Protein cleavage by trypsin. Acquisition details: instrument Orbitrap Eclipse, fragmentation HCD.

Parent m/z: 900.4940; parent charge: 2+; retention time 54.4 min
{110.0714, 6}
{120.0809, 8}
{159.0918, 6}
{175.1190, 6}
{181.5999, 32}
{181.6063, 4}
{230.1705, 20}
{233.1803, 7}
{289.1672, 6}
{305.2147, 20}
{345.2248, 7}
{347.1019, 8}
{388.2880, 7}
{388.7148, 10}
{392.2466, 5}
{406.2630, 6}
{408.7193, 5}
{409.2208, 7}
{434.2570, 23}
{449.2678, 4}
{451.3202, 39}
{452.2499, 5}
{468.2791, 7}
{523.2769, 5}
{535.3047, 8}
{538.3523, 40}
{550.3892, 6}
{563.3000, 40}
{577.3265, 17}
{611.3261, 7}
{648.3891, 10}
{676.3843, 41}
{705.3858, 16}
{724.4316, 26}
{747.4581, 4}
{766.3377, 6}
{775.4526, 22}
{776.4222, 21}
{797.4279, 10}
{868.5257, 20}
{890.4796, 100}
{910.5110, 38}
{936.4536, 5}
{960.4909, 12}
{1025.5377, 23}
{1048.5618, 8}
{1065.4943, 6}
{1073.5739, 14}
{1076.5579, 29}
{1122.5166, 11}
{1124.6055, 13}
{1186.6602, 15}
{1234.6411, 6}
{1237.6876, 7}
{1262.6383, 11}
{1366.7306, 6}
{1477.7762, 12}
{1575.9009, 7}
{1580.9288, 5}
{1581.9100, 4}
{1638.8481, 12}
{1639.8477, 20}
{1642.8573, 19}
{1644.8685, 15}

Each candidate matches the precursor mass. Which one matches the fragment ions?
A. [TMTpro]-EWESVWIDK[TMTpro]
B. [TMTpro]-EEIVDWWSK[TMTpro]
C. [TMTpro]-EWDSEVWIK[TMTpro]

B

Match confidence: almost certain, 99%
Identified fragments:
y1: 451.3202
y2: 538.3523
y3: 724.4316
y4: 910.5110
y5: 1025.5377
y6: 1124.6055
y7: 1237.6876
y8: 1366.7306
b1: 434.2570
b2: 563.3000
b3: 676.3843
b4: 775.4526
b5: 890.4796
b6: 1076.5579
b7: 1262.6383
a1: 406.2630
a2: 535.3047
a3: 648.3891
a4: 747.4581
a6: 1048.5618
a7: 1234.6411
immonium W: 159.0918
cleaved tag: 305.2147